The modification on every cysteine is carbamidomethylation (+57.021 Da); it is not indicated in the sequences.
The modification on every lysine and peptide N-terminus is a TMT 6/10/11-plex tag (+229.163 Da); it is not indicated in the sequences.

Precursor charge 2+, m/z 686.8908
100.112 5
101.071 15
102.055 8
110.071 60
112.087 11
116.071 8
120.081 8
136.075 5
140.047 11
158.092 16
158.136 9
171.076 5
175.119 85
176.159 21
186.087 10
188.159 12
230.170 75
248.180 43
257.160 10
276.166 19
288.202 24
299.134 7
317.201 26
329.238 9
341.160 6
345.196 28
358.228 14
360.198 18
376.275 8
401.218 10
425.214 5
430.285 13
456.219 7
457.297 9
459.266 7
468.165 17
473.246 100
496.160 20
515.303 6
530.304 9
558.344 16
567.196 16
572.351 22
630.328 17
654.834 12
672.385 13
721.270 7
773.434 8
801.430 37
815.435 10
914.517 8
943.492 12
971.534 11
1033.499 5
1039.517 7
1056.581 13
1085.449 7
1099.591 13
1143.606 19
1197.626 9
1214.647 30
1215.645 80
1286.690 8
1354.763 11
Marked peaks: 175.119 y1, 459.266 y4, 572.351 y5, 815.435 y7, 943.492 y8, 1056.581 y9, 317.201 b1, 430.285 b2, 558.344 b3, 672.385 b4, 801.430 b5, 914.517 b6, 971.534 b7, 1099.591 b8, 158.092 y1-17, 257.160 y2-17, 773.434 a5, 101.071 imm. Q, 102.055 imm. E, 112.087 imm. R-17, 230.170 cleaved tag
ID: SLQNELGQVR
Estimated probability: 99%
Mods: only the fixed ones
Molecular formula: C55[13C]4H102N17[15N]O19
Precursor mass error: -0.2 ppm
Protein match: Beclin 1-associated autophagy-related key regulator (NEMVEDRAFT_v1g245460, A7SI99)
Position in protein: 144-153
Taxon: Nematostella vectensis
Measured neutral mass: 1371.767 Da
Residues whose order the peaks leave open: none

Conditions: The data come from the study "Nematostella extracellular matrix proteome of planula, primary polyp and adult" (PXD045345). The sample analysed here came from Nematostella vectensis. Recorded for this sample: material: decellularized mesoglea (extracellular matrix). The proteins had been digested by trypsin. The instrument used was Q Exactive.